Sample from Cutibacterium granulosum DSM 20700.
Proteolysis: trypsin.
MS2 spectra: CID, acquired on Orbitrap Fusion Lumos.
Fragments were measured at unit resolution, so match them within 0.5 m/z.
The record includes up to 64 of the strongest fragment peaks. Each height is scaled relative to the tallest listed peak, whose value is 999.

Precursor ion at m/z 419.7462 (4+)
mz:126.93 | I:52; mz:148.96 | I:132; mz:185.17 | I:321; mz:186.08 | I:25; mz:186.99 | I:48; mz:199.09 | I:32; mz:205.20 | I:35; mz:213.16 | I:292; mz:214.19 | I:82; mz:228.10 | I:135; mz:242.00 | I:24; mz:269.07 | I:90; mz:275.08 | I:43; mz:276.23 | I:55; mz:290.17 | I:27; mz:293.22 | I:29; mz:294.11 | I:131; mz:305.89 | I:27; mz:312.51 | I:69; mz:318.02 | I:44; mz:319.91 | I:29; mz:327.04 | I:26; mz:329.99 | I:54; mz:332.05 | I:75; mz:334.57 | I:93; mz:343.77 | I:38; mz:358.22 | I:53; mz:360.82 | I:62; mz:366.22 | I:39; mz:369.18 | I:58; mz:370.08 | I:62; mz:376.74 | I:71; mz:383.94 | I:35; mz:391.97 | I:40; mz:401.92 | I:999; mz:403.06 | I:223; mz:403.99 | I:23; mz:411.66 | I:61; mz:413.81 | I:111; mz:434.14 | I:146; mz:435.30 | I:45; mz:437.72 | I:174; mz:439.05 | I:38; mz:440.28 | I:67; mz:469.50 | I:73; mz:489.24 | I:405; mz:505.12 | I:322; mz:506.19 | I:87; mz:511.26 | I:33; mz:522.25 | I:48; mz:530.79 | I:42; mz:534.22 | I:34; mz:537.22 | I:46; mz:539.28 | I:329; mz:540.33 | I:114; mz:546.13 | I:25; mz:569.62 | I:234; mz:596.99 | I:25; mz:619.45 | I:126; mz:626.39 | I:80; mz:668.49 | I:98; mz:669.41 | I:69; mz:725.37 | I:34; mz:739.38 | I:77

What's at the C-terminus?
Arginine (R)

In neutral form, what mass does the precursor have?
Applying (m/z − 1.00728) × 4 yields 1674.956 Da.

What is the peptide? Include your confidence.
IVVQVEAANSKPHKR, firm

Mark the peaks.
[(539.28, "b(5)"), (505.12, "y(9)²⁺"), (185.17, "a(2)"), (213.16, "b(2)"), (569.62, "y(10)²⁺"), (434.14, "y(7)²⁺"), (294.11, "b(3)-H2O"), (540.33, "b(5) M+1"), (668.49, "b(6)"), (269.07, "y(4)²⁺"), (739.38, "b(7)"), (537.22, "y(4)")]

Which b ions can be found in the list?
b2, b5, b6 and b7.

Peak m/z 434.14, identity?
Identity of m/z 434.14: y(7)²⁺ - the last 7 residues (NSKPHKR), charge 2+.